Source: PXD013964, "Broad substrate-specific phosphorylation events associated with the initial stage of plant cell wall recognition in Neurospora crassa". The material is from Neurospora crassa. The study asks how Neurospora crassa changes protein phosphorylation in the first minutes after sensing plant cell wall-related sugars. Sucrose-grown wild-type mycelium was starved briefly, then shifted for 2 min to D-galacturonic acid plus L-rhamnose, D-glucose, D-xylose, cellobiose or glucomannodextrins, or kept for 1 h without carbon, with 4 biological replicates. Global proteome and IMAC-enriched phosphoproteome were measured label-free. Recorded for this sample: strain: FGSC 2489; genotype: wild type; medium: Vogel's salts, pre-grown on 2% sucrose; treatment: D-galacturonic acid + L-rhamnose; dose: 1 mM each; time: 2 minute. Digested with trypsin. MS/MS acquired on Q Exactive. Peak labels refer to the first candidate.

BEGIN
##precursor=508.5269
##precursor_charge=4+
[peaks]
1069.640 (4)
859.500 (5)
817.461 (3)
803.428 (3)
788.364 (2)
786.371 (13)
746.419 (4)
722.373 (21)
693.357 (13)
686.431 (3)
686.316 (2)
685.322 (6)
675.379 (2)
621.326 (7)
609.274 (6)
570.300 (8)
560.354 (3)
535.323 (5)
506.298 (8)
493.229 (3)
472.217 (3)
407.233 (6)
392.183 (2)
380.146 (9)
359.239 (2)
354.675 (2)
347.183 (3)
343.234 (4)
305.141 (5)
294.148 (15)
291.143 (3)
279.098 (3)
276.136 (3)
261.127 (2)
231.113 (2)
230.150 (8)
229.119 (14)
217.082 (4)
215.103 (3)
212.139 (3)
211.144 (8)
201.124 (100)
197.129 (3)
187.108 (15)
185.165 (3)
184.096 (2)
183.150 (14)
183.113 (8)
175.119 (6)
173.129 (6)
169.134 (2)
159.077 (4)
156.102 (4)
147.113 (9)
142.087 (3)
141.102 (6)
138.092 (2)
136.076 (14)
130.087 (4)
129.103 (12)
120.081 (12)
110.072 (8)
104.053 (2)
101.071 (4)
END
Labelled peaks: 101.071 = imm(Q), 120.081 = imm(F), 129.103 = y1-H2O, 130.087 = y1-NH3, 147.113 = y1, 187.108 = a2, 215.103 = b2, 535.323 = y9^2, 560.354 = y4, 675.379 = y5, 746.419 = y6, 859.500 = y7, 1069.640 = y9
Candidates: {"DVTGSQVQFPIIADKERK": "90%"}
Mods: none; Molecular formula: C89H147N25O29; Matched intensity: 18%; Bond coverage: 7 of 17; From protein: Mitochondrial peroxiredoxin PRX1 (rhd, Q7S4F4); Protein positions: 93-110; Observed mass: 2030.078 Da